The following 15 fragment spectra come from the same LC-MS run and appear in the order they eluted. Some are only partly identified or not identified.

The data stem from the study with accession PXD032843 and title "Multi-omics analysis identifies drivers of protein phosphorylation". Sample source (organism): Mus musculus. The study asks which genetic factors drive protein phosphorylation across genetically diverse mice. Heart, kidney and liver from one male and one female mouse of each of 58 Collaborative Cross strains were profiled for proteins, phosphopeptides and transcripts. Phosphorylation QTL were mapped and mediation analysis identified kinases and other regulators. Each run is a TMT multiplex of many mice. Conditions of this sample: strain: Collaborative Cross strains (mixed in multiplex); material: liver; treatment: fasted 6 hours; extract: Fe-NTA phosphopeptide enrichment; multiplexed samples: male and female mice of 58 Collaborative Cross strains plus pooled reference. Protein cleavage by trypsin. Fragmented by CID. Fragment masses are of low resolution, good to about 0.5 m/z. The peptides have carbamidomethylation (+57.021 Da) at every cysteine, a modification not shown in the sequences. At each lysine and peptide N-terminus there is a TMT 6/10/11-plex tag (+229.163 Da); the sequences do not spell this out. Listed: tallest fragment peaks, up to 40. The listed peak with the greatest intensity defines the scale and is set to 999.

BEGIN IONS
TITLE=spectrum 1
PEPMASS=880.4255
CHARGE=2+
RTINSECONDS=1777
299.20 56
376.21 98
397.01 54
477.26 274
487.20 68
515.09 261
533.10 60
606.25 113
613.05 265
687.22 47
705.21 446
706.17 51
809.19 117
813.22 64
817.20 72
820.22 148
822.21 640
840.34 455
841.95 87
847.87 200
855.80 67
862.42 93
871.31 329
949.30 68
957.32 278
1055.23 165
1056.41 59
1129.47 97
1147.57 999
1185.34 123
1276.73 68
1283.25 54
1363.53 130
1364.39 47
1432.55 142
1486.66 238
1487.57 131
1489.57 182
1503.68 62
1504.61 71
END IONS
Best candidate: S[Phospho]SEPTEDVETK, 0.95
Error: +1.9 ppm
Bond coverage: 9 of 10
Ion assignments: 376.21 [y1], 477.26 [y2], 606.25 [y3], 705.21 [y4], 820.22 [y5], 949.30 [y6], 1147.57 [y8], 1276.73 [y9], 1363.53 [y10], 397.01 [b1], 613.05 [b3], 1055.23 [b7], 1283.25 [b9], 687.22 [y4-H2O], 1129.47 [y8-H2O], 515.09 [b3-H3PO4], 957.32 [b7-H3PO4], 1185.34 [b9-H3PO4], 871.31 [precursor-H2O 2+], 706.17 [y4 isotope], 1364.39 [y10 isotope]

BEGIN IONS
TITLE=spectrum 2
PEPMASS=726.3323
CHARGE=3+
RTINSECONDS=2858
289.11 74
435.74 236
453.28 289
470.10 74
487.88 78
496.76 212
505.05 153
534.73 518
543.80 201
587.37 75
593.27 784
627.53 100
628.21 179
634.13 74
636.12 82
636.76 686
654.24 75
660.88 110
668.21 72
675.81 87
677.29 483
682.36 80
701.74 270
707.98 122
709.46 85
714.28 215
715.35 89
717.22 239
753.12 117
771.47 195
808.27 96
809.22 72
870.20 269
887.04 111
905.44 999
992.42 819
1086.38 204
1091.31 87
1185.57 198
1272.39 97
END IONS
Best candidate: SS[Phospho]TSVVSEVSPSSETDNR, 0.35; else SSTS[Phospho]VVSEVSPSSETDNR, 0.25; else S[Phospho]STSVVSEVSPSSETDNR, 0.20; else SST[Phospho]SVVSEVSPSSETDNR, 0.15
Ion assignments (top candidate): 505.05 [y4], 634.13 [y5], 808.27 [y7], 905.44 [y8], 453.28 [y8 2+], 992.42 [y9], 496.76 [y9 2+], 1091.31 [y10], 771.47 [b5], 870.20 [b6], 435.74 [b6 2+], 1086.38 [b8], 1185.57 [b9], 593.27 [b9 2+], 1272.39 [b10], 636.76 [b10 2+], 487.88 [y9-H2O 2+], 753.12 [y14 2+ or b5-H2O]

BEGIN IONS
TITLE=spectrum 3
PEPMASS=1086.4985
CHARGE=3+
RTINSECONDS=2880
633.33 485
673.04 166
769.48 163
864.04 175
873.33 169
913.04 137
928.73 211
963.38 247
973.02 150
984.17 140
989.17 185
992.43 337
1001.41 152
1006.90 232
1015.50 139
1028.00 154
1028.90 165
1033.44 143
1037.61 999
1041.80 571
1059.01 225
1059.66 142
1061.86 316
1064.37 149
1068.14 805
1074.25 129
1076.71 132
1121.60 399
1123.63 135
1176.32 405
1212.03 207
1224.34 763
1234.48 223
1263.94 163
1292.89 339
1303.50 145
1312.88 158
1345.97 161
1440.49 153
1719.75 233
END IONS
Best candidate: ADETVQTSDGSISAQHS[Phospho]SASLQDSVNASR, 0.70; else ADETVQTSDGSISAQHSS[Phospho]ASLQDSVNASR, 0.10
Ion assignments (top candidate): 633.33 [y6], 989.17 [y9], 1234.48 [y12], 913.04 [y17 2+], 1041.80 [y20 2+], 873.33 [b6], 1176.32 [b9], 1719.75 [b15], 928.73 [b16 2+], 1312.88 [b23 2+], 1440.49 [y14-H3PO4], 864.04 [y17-H3PO4 2+], 992.43 [y20-H3PO4 2+], 963.38 [b17-H3PO4 2+], 1006.90 [b18-H3PO4 2+], 1263.94 [b23-H3PO4 2+], 1033.44 [a8], 1303.50 [y13-H3PO4 or b11-NH3]

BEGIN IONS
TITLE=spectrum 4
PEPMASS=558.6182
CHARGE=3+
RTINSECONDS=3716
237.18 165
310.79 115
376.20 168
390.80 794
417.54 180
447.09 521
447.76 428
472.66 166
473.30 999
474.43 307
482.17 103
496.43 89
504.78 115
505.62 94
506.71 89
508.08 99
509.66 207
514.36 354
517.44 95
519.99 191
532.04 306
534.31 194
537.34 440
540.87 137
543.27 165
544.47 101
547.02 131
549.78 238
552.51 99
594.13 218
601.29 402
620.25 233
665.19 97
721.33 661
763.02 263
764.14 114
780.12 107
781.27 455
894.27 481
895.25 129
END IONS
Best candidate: SS[Phospho]PSIICM[Oxidation]PK, 0.80; else S[Phospho]SPSIICM[Oxidation]PK, 0.10; else SSPS[Phospho]IICM[Oxidation]PK, 0.05
Ion assignments (top candidate): 376.20 [y1], 473.30 [y2], 237.18 [y2 2+], 620.25 [y3], 310.79 [y3 2+], 447.09 [y5 2+], 781.27 [b5], 894.27 [b6], 601.29 [b8 2+], 390.80 [y4 2+ or b5 2+], 474.43 [y2 isotope], 895.25 [b6 isotope]

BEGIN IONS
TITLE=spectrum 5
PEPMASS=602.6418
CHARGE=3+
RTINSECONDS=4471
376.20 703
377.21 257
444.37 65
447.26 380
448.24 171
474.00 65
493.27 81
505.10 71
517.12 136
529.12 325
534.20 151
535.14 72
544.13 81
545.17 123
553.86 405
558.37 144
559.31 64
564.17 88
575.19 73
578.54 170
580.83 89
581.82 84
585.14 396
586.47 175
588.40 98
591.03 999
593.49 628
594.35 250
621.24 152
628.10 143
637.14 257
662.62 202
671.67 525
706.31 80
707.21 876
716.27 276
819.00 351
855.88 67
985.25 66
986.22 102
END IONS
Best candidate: QAS[Phospho]FLEAESSAK, 0.90
Error: +1.2 ppm
Bond coverage: 6 of 11
Ion assignments: 376.20 [y1], 447.26 [y2], 534.20 [y3], 621.24 [y4], 985.25 [b6], 493.27 [b6 2+], 529.12 [b7 2+], 593.49 [b8 2+], 637.14 [b9 2+], 444.37 [b6-H3PO4 2+], 544.13 [b8-H3PO4 2+], 377.21 [y1 isotope], 535.14 [y3 isotope]

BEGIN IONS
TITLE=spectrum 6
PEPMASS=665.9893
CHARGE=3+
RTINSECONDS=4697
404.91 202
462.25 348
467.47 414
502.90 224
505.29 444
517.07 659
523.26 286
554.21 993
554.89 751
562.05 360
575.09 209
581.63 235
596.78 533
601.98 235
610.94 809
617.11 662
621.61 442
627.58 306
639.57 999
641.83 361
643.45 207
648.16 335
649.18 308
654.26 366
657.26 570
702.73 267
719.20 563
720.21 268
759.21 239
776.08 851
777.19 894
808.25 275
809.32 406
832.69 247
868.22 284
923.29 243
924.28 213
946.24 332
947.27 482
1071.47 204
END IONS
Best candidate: HSSWGS[Phospho]VGLGGSLEASR, 0.60; else HSS[Phospho]WGSVGLGGSLEASR, 0.20; else HS[Phospho]SWGSVGLGGSLEASR, 0.15
Ion assignments (top candidate): 462.25 [y4], 575.09 [y5], 719.20 [y7], 776.08 [y8], 946.24 [y10], 523.26 [y11 2+], 554.21 [b8 2+], 610.94 [b9 2+], 639.57 [b10 2+], 832.69 [b14 2+], 868.22 [b15 2+], 505.29 [b8-H3PO4 2+], 923.29 [a6], 720.21 [y7 isotope]

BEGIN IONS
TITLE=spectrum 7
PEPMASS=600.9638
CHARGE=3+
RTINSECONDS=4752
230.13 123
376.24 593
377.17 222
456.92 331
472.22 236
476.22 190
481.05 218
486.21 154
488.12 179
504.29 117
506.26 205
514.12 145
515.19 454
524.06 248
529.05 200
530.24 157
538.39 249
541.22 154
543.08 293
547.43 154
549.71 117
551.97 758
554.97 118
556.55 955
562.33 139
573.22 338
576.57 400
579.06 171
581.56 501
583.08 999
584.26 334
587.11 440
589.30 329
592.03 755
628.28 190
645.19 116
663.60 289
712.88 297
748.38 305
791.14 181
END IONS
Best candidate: TALINS[Phospho]TGEEVAMR, 0.55; else TALINST[Phospho]GEEVAMR, 0.35
Ion assignments (top candidate): 476.22 [y4], 791.14 [y7], 587.11 [y10 2+], 515.19 [b3], 628.28 [b4], 506.26 [b7 2+], 712.88 [b11 2+], 748.38 [b12 2+], 538.39 [y10-H3PO4 2+], 456.92 [b7-H3PO4 2+], 549.71 [b9-H3PO4 2+]

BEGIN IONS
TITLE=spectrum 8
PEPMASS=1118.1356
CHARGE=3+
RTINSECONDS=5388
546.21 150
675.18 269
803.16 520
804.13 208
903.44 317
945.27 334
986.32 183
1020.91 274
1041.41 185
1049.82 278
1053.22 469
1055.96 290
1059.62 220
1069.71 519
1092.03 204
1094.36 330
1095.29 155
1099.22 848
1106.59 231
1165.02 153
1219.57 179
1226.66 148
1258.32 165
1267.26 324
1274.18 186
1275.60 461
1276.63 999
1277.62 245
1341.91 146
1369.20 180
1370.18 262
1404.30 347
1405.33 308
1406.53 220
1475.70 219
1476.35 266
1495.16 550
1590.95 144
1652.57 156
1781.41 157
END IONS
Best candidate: EAEESAVCAVEDMECS[Phospho]DTQVQEAAQTR, 0.45; else EAEESAVCAVEDMECSDT[Phospho]QVQEAAQTR, 0.30; else EAEES[Phospho]AVCAVEDMECSDTQVQEAAQTR, 0.10
Ion assignments (top candidate): 546.21 [y5], 675.18 [y6], 803.16 [y7], 945.27 [b7], 1226.66 [b20-H3PO4 2+], 1275.60 [b20 2+ or b10], 1404.30 [b22 2+ or b11], 804.13 [y7 isotope]

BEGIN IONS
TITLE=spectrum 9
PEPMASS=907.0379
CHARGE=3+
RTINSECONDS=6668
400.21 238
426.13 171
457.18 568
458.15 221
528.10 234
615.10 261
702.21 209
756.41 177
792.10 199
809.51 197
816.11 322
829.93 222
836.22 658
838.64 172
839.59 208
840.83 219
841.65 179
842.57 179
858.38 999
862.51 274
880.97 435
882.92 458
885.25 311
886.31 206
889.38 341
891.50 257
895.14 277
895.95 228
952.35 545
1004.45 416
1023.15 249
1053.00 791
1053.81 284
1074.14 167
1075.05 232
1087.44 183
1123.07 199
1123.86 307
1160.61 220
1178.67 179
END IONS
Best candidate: FS[Phospho]FLAS[Phospho]DTEEEEENSSAGPGAR, 0.45; else FS[Phospho]FLASDT[Phospho]EEEEENSSAGPGAR, 0.25; else FSFLAS[Phospho]DT[Phospho]EEEEENSSAGPGAR, 0.15
Ion assignments (top candidate): 400.21 [y4], 457.18 [y5], 528.10 [y6], 615.10 [y7], 702.21 [y8], 816.11 [y9], 1074.14 [y11], 839.59 [y16 2+], 952.35 [b13 2+], 1053.00 [b15 2+], 838.64 [b12-H3PO4 2+], 1087.44 [b16-H2O 2+], 1123.07 [y21-H3PO4 2+ or b17-H2O 2+], 458.15 [y5 isotope]

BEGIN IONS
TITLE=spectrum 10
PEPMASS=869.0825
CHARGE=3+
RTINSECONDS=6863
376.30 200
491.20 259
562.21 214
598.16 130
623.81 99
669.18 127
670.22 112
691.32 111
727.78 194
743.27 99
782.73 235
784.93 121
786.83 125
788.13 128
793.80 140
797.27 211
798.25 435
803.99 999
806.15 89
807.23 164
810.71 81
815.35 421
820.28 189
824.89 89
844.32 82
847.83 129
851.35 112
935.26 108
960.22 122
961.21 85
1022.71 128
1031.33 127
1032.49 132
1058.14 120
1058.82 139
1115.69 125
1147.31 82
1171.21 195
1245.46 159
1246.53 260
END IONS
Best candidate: AALLAQYADVT[Phospho]DEEDEADK, 0.98
Error: +0.3 ppm
Bond coverage: 11 of 18
Ion assignments: 376.30 [y1], 491.20 [y2], 562.21 [y3], 691.32 [y4], 806.15 [y5], 935.26 [y6], 598.16 [b4], 669.18 [b5], 797.27 [b6], 1031.33 [b8], 1245.46 [b10], 1022.71 [b16 2+], 1058.14 [b17 2+], 1115.69 [b18 2+], 786.83 [b13-H3PO4 2+], 851.35 [b14-H3PO4 2+], 788.13 [y5-H2O or y11 2+]

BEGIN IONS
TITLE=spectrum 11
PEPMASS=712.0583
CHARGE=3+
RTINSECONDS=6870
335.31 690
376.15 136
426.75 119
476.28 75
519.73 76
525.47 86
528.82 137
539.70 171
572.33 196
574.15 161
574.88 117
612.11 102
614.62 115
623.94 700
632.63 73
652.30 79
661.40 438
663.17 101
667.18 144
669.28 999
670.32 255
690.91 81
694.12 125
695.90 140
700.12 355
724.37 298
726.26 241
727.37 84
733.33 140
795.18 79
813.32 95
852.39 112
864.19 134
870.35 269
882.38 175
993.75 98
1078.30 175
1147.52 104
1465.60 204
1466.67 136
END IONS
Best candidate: AVS[Phospho]LDSPVSVGSGPPVK, 0.85; else AVSLDS[Phospho]PVSVGSGPPVK, 0.15
Error: +2.0 ppm
Bond coverage: 9 of 16
Ion assignments (top candidate): 376.15 [y1], 572.33 [y3], 669.28 [y4], 335.31 [y4 2+], 726.26 [y5], 813.32 [y6], 870.35 [y7], 528.82 [y9 2+], 795.18 [b5], 882.38 [b6], 1078.30 [b8], 539.70 [b8 2+], 632.63 [b10 2+], 661.40 [b11 2+], 1465.60 [b13], 852.39 [y7-H2O], 476.28 [y8-H2O 2+], 519.73 [y9-H2O 2+], 864.19 [b6-H2O], 1147.52 [b9-H2O], 574.15 [b9-H2O 2+], 623.94 [b10-H2O 2+], 612.11 [b11-H3PO4 2+], 695.90 [b12-H2O 2+], 724.37 [b13-H2O 2+], 733.33 [b13 2+ or b14-H3PO4 2+], 727.37 [y5 isotope], 1466.67 [b13 isotope]

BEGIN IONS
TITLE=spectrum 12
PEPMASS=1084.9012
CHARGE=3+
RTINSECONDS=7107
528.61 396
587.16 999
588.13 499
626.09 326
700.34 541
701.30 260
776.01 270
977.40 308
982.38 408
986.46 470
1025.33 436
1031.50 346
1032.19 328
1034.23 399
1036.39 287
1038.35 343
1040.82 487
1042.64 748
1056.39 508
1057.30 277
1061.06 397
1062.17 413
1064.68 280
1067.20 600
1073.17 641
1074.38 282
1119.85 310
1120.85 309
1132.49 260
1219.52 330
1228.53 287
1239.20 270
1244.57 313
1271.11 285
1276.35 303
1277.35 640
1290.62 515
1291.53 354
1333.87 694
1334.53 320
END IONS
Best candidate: EVSSRPSTPGLSVVS[Phospho]GISATSEDIPNK, 0.45; else EVSSRPSTPGLS[Phospho]VVSGISATSEDIPNK, 0.15; else EVSSRPST[Phospho]PGLSVVSGISATSEDIPNK, 0.10; else EVSS[Phospho]RPSTPGLSVVSGISATSEDIPNK, 0.05
Ion assignments (top candidate): 587.16 [y3], 700.34 [y4], 1031.50 [y7], 1132.49 [y8], 1290.62 [y10], 982.38 [b17 2+], 1025.33 [b18 2+], 1061.06 [b19 2+], 1219.52 [b22 2+], 1277.35 [b23 2+], 1333.87 [b24 2+], 1228.53 [b23-H3PO4 2+], 588.13 [y3 isotope], 701.30 [y4 isotope], 1291.53 [y10 isotope]

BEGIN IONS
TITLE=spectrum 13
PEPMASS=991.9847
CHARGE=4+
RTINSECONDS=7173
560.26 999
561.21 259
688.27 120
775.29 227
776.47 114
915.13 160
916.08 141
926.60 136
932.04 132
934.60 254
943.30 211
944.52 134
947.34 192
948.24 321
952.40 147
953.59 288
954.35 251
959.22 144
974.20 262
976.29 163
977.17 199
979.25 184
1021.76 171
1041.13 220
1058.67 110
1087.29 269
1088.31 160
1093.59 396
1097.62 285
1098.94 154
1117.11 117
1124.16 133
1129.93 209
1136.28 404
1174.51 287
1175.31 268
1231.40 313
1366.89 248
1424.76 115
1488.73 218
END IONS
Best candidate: EMPGSNIESS[Phospho]PEVEERPAVLSALDQSQSQPSK, 0.50; else EMPGSNIES[Phospho]SPEVEERPAVLSALDQSQSQPSK, 0.15; else EMPGS[Phospho]NIESSPEVEERPAVLSALDQSQSQPSK, 0.10; else EMPGSNIESSPEVEERPAVLS[Phospho]ALDQSQSQPSK, 0.05
Ion assignments (top candidate): 560.26 [y3], 688.27 [y4], 775.29 [y5], 943.30 [y16 2+], 1087.29 [b8], 1231.40 [b20 2+], 1366.89 [b23 2+], 1041.13 [b16 2+ or y26 3+], 1174.51 [b9 or b19 2+], 561.21 [y3 isotope], 776.47 [y5 isotope], 1088.31 [b8 isotope]

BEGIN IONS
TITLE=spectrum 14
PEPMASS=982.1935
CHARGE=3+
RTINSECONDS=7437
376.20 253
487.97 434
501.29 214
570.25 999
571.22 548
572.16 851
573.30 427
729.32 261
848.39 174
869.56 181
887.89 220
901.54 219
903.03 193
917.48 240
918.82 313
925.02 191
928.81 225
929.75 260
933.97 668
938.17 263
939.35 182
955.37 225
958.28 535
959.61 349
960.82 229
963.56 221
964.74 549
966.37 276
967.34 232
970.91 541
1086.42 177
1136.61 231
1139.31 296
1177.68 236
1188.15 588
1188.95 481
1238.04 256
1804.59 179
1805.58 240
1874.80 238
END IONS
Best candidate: TAVAPPPLPGANNSGSET[Phospho]PPPLPPK, 0.50; else TAVAPPPLPGANNSGS[Phospho]ETPPPLPPK, 0.20; else TAVAPPPLPGANNS[Phospho]GSETPPPLPPK, 0.15
Ion assignments (top candidate): 376.20 [y1], 570.25 [y3], 487.97 [y7 2+], 501.29 [b3], 572.16 [b4], 1188.15 [b22 2+], 887.89 [y16-H3PO4 2+], 1139.31 [b22-H3PO4 2+], 573.30 [b4 isotope]

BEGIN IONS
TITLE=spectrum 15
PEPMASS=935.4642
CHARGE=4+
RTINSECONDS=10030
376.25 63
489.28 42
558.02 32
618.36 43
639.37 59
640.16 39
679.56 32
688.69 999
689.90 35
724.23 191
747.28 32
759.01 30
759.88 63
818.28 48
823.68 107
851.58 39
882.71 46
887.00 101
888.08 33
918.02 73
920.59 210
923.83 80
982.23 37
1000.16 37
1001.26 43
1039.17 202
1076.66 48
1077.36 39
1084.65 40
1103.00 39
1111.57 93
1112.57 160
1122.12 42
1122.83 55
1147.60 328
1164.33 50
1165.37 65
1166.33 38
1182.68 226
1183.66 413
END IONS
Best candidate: AQTEMQFVNEEDLESLGAAAPPS[Phospho]PVAEELK, 0.90
Error: +3.3 ppm
Bond coverage: 9 of 29
Ion assignments: 376.25 [y1], 489.28 [y2], 618.36 [y3], 747.28 [y4], 818.28 [y5], 688.69 [y10 2+], 724.23 [y11 2+], 823.68 [y14 2+], 1111.57 [b18 2+], 1182.68 [b20 2+], 639.37 [y10-H3PO4 2+]